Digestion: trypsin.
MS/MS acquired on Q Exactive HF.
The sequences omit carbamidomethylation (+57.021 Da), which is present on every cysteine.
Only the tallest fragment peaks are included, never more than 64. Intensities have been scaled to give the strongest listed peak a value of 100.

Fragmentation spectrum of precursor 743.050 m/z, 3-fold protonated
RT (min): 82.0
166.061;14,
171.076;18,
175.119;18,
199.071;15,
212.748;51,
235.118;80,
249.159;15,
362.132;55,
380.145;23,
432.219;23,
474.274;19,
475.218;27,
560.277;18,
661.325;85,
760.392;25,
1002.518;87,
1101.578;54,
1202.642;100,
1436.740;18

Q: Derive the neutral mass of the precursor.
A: The value is 2226.128 Da, the product of (m/z − 1.00728) and 3.

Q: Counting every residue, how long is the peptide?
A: Residue count: 20.

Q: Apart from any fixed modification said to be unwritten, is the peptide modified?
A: No, none to report.

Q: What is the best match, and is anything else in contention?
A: ESYLLANPHTVEIVTQGAER
Confidence in the match: secure

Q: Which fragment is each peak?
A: 175.119: y1; 199.071: b2-H2O; 235.118: int PH; 362.132: b3-H2O; 380.145: b3; 432.219: y4; 475.218: b4-H2O; 560.277: y5; 661.325: y6; 760.392: y7; 1002.518: y9; 1101.578: y10; 1202.642: y11; 1436.740: y13

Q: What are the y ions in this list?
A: y1, y4, y5, y6, y7, y9, y10, y11 and y13.

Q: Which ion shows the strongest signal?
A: Peak m/z 1202.642 -> y11: the last 11 residues (TVEIVTQGAER), charge 1+.

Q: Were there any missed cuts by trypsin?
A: No missed cleavages.